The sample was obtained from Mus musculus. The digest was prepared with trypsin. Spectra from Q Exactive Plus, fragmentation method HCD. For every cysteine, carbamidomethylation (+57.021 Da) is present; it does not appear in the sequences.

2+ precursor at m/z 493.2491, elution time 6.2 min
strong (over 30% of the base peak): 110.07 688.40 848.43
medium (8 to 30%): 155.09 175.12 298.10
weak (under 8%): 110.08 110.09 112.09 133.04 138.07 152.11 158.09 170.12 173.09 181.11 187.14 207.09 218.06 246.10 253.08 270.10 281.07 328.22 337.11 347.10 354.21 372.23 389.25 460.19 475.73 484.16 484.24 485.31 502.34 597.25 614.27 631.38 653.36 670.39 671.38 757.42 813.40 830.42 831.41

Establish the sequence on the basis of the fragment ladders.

The precursor appears at m/z 493.2491 with charge 2+; its neutral mass is 984.484 Da.

y ladder, starting at 19.018 for water plus a proton, read from the C-terminus:
y1 175.12: +156.10 = R
y 389.25: +214.13 = a gap that could be L/I + T
y 502.34: +113.09 = L/I
y 631.38: +129.04 = E
y 688.40: +57.02 = G
y 848.43: +160.03 = C(+57.02)
Final y -> MH+: 137.06 = H

In the b series, reading runs from the N-terminus and begins at a proton (1.007):
b2 298.10: +297.09 = a gap that could be C(+57.02) + H
b 484.16: +186.06 = a gap that could be W, or A + D, or E + G
b 597.25: +113.09 = L/I
Whole peptide (MH+, less water) minus the last b ion: 370.23 = a stretch of undetermined residues

Result: HCGEL(214.13 Da)R, incomplete where a mass is shown. I and L are not distinguished.

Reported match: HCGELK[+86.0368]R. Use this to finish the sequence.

The gap of 214.13 is K[+86.0368], calculated 214.132.
Peptide mass: 984.481 Da (calculated).

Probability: 0.90
Explained peaks: 110.07: immonium H; 112.09: immonium R-NH3; 133.04: immonium C(cam); 158.09: y1-NH3; 175.12: y1; 218.06: int. CG; 270.10: a2; 298.10: b2; 328.22: int. LK[+86.0368]; 337.11: b3-H2O; 347.10: int. CGE; 372.23: y2-NH3; 389.25: y2; 460.19: int. CGEL; 484.16: b4; 484.24: parent-H2O++; 485.31: y3-NH3; 502.34: y3; 597.25: b5; 631.38: y4; 670.39: y5-H2O; 671.38: y5-NH3; 688.40: y5; 830.42: y6-H2O; 831.41: y6-NH3; 848.43: y6